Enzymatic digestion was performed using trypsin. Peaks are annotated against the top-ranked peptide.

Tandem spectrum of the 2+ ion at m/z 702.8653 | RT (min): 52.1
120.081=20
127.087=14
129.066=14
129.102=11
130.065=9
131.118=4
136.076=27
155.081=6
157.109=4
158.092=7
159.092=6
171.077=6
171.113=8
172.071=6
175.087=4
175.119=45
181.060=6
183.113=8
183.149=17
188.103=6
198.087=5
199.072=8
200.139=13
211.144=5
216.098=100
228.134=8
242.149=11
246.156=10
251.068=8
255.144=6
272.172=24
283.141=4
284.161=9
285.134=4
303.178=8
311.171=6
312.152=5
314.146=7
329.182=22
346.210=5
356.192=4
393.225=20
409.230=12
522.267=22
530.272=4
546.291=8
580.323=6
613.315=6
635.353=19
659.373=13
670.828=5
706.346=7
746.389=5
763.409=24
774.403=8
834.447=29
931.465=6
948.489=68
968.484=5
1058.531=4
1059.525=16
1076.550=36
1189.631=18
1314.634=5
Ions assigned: 175.119 is y1 +R; 246.156 is y2 +A; 393.225 is y3 +F; 522.267 is y4 +E; 635.353 is y5 +I; 763.409 is y6 +Q; 834.447 is y7 +A; 948.489 is y8 +N; 1076.550 is y9 +Q; 1189.631 is y10 +L; 216.098 is b2 +TN; 329.182 is b3 +L; 157.109 is y1-H2O; 158.092 is y1-NH3; 746.389 is y6-NH3; 931.465 is y8-NH3; 1058.531 is y9-H2O; 1059.525 is y9-NH3; 198.087 is b2-H2O; 199.072 is b2-NH3; 311.171 is b3-H2O; 312.152 is b3-NH3; 188.103 is a2; 200.139 is internal NL-CO; 228.134 is internal NL; 242.149 is internal LQ; 314.146 is internal QNA; 356.192 is internal NLQ; 120.081 is F immonium
Suggested sequence: TNLQNAQIEFAR
Estimated confidence: 99%
Theoretical neutral mass: 1403.7157 Da | Precursor error: +0.2 ppm | Bonds covered: 10 of 11 | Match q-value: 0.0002 | Source protein: Malate dehydrogenase (PTSG_05672, F2UBW2) | Order not fixed by the main ion series: T1-N2